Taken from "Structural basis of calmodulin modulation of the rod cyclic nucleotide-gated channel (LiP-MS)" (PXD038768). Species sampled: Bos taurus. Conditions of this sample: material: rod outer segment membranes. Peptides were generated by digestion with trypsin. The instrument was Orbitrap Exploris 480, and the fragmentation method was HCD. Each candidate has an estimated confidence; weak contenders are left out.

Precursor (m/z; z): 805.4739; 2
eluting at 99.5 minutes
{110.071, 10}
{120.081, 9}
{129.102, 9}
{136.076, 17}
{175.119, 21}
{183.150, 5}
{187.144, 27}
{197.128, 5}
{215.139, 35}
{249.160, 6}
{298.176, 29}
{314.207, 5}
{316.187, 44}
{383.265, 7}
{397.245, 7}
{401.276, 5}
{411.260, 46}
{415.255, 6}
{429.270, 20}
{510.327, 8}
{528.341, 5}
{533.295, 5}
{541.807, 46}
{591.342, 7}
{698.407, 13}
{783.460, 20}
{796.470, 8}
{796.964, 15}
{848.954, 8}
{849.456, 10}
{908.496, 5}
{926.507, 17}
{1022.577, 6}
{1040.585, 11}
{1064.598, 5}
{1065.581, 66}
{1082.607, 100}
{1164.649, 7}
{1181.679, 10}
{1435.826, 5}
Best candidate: TLTLVPLLANNRER
Certainty: 90%
Molecular formula: C70H124N22O21; Calculated monoisotopic mass: 1608.9311 Da; Share of listed intensity explained: 78%; Backbone bonds with an ion: 5 of 13; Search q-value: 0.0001; Observed mass: 1608.933 Da; Stretches of unproven order: T1-L2, P6-E13
Peak labels: 175.119 (y1); 1082.607 (y9); 541.807 (y9^2+); 1181.679 (y10); 591.342 (y10^2+); 698.407 (y12^2+); 215.139 (b2); 316.187 (b3); 429.270 (b4); 528.341 (b5); 1435.826 (b13); 1064.598 (y9-H2O); 1065.581 (y9-NH3); 533.295 (y9-NH3^2+); 1164.649 (y10-NH3); 197.128 (b2-H2O); 298.176 (b3-H2O); 411.260 (b4-H2O); 510.327 (b5-H2O); 187.144 (a2); 401.276 (a4); 796.470 (prec-H2O^2+); 796.964 (prec-NH3^2+); 314.207 (internal TLV)